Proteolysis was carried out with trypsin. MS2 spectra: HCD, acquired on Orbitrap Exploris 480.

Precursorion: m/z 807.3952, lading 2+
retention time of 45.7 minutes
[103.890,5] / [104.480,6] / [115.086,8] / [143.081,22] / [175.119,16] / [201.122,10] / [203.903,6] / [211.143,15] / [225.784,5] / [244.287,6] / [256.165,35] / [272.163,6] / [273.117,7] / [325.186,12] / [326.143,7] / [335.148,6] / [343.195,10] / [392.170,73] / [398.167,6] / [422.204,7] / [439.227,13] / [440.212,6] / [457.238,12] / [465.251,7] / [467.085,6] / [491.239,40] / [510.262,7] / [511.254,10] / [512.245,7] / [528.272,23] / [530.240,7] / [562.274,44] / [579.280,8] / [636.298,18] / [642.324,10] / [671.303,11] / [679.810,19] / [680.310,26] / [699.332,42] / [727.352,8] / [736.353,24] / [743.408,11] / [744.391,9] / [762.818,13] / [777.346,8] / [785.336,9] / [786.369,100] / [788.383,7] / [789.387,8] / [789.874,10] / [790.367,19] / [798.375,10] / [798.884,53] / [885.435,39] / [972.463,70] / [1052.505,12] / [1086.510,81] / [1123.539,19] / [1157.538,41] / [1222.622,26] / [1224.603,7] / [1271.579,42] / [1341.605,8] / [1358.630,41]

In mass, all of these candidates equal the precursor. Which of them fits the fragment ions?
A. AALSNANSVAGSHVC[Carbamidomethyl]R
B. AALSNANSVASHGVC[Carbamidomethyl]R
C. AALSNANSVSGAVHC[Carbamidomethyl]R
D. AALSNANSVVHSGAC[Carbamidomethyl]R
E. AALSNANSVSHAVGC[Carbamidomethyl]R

Option E. Series b and y, matched ions: 19 for A, 22 for B, 20 for C, 19 for D and 26 for E.

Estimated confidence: 0.99
Ions assigned: a2 115.086, b2 143.081, y1 175.119, internal LS 201.122, b3 256.165, internal SNA 273.117, b4-H2O 325.186, y2 335.148, b4 343.195, y3 392.170, b5-H2O 439.227, b5-NH3 440.212, b5 457.238, y4 491.239, b6-H2O 510.262, b6-NH3 511.254, b6 528.272, y5 562.274, y11++ 579.280, y12++ 636.298, b7 642.324, y13-NH3++ 671.303, y13++ 679.810, y13++ isotope 680.310, y6 699.332, y14-H2O++ 727.352, y14++ 736.353, y7 786.369, p-H2O++ 798.375, p-NH3++ 798.884, y8 885.435, y9 972.463, b11 1052.505, y10 1086.510, b12 1123.539, y11 1157.538, b13 1222.622, y12 1271.579, y13-NH3 1341.605, y13 1358.630